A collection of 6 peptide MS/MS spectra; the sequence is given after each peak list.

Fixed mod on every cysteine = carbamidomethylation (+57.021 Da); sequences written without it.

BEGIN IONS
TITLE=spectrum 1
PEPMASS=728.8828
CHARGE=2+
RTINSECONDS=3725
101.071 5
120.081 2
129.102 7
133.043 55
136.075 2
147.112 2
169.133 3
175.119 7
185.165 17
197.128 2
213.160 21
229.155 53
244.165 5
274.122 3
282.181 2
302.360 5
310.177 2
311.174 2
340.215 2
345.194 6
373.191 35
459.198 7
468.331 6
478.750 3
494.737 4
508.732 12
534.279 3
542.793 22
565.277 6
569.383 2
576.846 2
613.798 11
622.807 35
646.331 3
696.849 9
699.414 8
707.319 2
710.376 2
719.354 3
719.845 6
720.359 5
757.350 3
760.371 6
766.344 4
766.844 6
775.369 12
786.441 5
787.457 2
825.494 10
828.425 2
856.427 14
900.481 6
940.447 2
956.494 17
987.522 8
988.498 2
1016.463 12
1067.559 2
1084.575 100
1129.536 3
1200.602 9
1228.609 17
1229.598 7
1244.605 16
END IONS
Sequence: VLCPSNSSQRVPL
Est. probability: 99%
Elemental formula: C61H105N19O20S
Explained peaks:
101.071,imm Q
133.043,imm C(cam)
169.133,VP-CO internal
185.165,a2
197.128,VP internal
213.160,b2
229.155,y2
274.122,LC internal
345.194,a3
373.191,b3
534.279,y10-NH3(2+)
542.793,y10(2+)
565.277,b10(2+)
613.798,y11-H2O(2+)
622.807,y11(2+)
699.414,y6
786.441,y7
900.481,y8
987.522,y9
1084.575,y10
1129.536,b10
1228.609,b11
1244.605,y11

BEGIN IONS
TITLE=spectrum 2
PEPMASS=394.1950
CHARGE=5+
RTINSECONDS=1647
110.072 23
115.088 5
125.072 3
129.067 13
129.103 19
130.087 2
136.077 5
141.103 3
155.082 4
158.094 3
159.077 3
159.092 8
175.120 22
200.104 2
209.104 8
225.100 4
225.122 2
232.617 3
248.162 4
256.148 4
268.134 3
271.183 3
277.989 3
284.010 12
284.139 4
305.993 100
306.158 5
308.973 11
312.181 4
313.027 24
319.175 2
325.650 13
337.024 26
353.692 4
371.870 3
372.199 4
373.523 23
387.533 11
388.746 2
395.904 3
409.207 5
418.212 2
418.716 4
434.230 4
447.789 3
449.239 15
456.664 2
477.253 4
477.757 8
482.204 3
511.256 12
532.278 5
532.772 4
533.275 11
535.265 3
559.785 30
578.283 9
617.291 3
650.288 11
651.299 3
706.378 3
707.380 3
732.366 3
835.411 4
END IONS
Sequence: GAAPAHSAADPWEKEHHR
Est. probability: 99%
Elemental formula: C85H123N29O26
Explained peaks:
110.072,imm H
129.067,b2
158.094,y1-NH3
159.092,imm W
175.120,y1
200.104,b3
225.122,y3(2+)
306.158,PAH internal
312.181,y2
353.692,y5(2+)
373.523,y8(3+)
409.207,y6-H2O(2+)
418.212,y6(2+)
449.239,y3
511.256,y7(2+)
535.265,PAHSAA internal
559.785,y8(2+)
578.283,y4
617.291,y9(2+)
706.378,y5

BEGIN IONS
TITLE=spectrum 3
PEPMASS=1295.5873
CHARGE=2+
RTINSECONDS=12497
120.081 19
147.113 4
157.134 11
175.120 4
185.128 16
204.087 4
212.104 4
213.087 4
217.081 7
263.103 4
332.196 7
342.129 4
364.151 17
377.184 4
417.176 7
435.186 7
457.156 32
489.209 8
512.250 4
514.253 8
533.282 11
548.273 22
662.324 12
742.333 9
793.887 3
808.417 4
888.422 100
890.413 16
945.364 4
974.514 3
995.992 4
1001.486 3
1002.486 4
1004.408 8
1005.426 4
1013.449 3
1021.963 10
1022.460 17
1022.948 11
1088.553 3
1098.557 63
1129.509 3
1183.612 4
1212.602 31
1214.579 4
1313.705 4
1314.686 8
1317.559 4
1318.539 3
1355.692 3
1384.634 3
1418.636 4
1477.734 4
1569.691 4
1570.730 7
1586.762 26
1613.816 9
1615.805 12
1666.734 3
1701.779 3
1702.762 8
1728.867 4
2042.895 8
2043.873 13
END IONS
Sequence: AIFDTPDEDPNYNPLPEERPGGF
Est. probability: 99%
Elemental formula: C116H164N28O40
Explained peaks:
120.081,imm F
157.134,a2
185.128,b2
212.104,PN internal
213.087,PD internal
217.081,DT internal
263.103,FD internal
332.196,b3
342.129,PDE internal
364.151,FDT internal
377.184,y4
457.156,PDED internal
489.209,PNYN internal
533.282,y5
548.273,b5
662.324,y6
742.333,b7-H2O
793.887,y14(2+)
888.422,y8
1004.408,b9
1013.449,y18-NH3(2+)
1021.963,y18(2+)
1022.460,y18(2+) iso1
1098.557,y10
1212.602,y11
1586.762,y14
1701.779,y15
1702.762,b15
2042.895,y18

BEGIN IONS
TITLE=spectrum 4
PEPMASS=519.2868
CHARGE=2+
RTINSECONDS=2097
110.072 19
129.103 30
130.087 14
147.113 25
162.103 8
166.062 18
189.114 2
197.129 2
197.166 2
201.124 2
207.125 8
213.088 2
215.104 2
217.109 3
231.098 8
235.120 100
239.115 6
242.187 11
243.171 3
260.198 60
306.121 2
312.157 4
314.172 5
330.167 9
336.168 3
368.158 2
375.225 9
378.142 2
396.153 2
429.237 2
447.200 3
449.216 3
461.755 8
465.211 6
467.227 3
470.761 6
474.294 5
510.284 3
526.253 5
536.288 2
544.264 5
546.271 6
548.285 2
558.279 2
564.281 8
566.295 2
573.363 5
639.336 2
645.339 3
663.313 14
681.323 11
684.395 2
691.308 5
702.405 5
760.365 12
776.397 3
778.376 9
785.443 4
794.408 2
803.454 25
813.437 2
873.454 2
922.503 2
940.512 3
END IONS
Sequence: PHTEVVDLK
Est. probability: 99%
Elemental formula: C46H76N12O15
Explained peaks:
110.072,imm H
129.103,y1-H2O
130.087,y1-NH3
147.113,y1
207.125,a2
213.088,TE-H2O internal
215.104,VD internal
217.109,b2-H2O
231.098,TE internal
235.120,b2
239.115,HT internal
242.187,y2-H2O
243.171,y2-NH3
260.198,y2
312.157,TEV-H2O internal
314.172,VVD internal
330.167,TEV internal
336.168,b3
368.158,HTE internal
375.225,y3
429.237,TEVV internal
447.200,b4-H2O
461.755,y8-H2O(2+)
465.211,b4
467.227,HTEV internal
470.761,y8(2+)
474.294,y4
510.284,precursor-H2O(2+)
536.288,a5
546.271,b5-H2O
564.281,b5
573.363,y5
645.339,b6-H2O
684.395,y6-H2O
702.405,y6
760.365,b7-H2O
778.376,b7
785.443,y7-H2O
803.454,y7
873.454,b8-H2O
922.503,y8-H2O
940.512,y8

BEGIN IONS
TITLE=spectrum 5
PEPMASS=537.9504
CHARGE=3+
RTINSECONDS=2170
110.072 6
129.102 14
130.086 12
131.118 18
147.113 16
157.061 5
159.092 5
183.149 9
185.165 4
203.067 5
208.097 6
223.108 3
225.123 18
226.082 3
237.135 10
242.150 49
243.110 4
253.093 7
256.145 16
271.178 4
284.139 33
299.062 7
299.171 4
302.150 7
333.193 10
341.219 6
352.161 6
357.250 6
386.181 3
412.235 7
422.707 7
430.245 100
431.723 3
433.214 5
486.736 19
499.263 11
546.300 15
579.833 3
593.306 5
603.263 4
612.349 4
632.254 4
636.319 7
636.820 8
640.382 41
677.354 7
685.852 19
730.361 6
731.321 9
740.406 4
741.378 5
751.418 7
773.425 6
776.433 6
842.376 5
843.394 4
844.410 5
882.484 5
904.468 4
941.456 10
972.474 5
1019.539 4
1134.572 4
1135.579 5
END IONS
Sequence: LQVHDHNQPIPWK
Est. probability: 99%
Elemental formula: C74H110N22O19
Explained peaks:
110.072,imm H
129.102,y1-H2O
130.086,y1-NH3
147.113,y1
159.092,imm W
225.123,b2-NH3
237.135,VH internal
242.150,b2
243.110,NQ internal
253.093,HD internal
256.145,PW-CO internal
284.139,PW internal
333.193,y2
341.219,b3
352.161,VHD internal
412.235,y3-H2O
422.707,b7(2+)
430.245,y3
486.736,b8(2+)
593.306,b5
636.319,y10(2+)
636.820,y10(2+) iso1
640.382,y5
685.852,y11(2+)
730.361,b6
751.418,y6-NH3
844.410,b7
882.484,y7
972.474,b8
1019.539,y8
1134.572,y9
1135.579,y9 iso1

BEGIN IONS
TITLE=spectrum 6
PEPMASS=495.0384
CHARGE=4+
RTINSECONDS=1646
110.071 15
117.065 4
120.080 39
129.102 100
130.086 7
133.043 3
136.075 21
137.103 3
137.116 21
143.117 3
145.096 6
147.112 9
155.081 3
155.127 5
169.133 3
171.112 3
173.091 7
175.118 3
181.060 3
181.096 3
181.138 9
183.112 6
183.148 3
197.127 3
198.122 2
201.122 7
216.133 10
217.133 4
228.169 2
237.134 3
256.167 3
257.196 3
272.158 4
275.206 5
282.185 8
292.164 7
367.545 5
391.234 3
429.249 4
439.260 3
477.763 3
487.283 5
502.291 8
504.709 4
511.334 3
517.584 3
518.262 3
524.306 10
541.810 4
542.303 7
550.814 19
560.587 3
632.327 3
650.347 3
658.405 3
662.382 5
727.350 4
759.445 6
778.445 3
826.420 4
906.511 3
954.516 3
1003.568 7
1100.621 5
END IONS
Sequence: SKTAVYKVPPFTFHVKK
Est. probability: 99%
Elemental formula: C96H149N23O22
Explained peaks:
110.071,imm H
120.080,imm F
129.102,y1-H2O
130.086,y1-NH3
136.075,imm Y
143.117,AV-CO internal
145.096,TA-CO internal
147.112,y1
155.081,TA-H2O internal
169.133,VP-CO internal
171.112,AV internal
173.091,TA internal
197.127,VP internal
198.122,b2-H2O
216.133,b2
228.169,KV internal
237.134,HV internal
256.167,y4(2+)
257.196,y2-H2O
272.158,TAV internal
275.206,y2
292.164,YK internal
367.545,y9(3+)
391.234,VYK internal
439.260,b8(2+)
487.283,b5
502.291,y8(2+)
511.334,y4
541.810,y9-H2O(2+)
542.303,y9-NH3(2+)
550.814,y9(2+)
650.347,b6
658.405,y5
727.350,PPFTFH internal
759.445,y6
778.445,b7
906.511,y7
1003.568,y8
1100.621,y9

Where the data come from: The sample was taken from Homo sapiens. The experiment used HCD for fragmentation.